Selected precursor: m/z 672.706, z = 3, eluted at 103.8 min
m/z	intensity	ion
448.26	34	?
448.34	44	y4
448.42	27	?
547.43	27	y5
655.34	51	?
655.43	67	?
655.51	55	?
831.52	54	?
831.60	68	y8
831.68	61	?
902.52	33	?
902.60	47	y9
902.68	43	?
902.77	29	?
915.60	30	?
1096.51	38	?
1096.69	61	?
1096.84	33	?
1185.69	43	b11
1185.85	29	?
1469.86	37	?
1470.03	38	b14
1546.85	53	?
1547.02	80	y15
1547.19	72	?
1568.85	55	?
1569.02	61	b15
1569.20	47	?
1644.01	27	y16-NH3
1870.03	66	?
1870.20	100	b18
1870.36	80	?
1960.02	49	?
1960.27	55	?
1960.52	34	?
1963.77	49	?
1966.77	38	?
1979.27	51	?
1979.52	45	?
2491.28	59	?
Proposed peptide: EIINPVDFSVAGQVVSLTK (0.70)
Neutral mass: 2015.096 Da

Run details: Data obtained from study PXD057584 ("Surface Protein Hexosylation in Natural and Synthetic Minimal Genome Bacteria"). The study's record names Mycoplasmoides genitalium G37 and Mycoplasma mycoides subsp. capri str. GM12. Sample details: strain: JCVI-Syn3A; material: membrane-enriched cell fraction; genotype: synthetic minimal genome; medium: SP4 medium with 3 mg/mL maltose; time: stationary phase; extract: trypsin/Lys-C digest, C18 cleanup. For digestion, trypsin was used. Run on LTQ Orbitrap Velos Pro. Fragment m/z values are accurate only to about 0.5.